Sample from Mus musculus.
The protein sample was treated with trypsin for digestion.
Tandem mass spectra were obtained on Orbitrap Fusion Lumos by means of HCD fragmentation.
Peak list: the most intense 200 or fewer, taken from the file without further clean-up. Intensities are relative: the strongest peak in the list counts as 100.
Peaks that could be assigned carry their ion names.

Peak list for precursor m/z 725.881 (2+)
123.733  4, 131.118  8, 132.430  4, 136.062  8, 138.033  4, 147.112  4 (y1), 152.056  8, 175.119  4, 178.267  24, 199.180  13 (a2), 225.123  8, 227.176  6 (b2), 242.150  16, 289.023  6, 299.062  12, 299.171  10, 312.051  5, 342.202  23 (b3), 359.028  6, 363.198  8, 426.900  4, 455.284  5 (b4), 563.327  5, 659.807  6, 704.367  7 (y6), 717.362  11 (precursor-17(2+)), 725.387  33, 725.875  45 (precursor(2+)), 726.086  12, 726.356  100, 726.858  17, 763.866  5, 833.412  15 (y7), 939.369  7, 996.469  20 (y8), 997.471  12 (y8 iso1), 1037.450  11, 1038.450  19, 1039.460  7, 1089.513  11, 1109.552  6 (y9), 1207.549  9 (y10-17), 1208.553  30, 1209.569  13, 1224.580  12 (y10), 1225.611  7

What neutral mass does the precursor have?
Result 1449.747 Da; calc: (m/z − 1.00728) × 2.

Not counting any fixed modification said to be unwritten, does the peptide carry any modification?
No, nothing to report.

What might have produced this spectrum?
LLDLYESADRQK (near certain)

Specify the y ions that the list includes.
y1, y6, y7, y8, y9 and y10.

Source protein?
Superkiller complex protein 3 (Skic3, F8VPK0), residues 103 to 114.

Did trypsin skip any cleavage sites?
Yes, 1: after R10.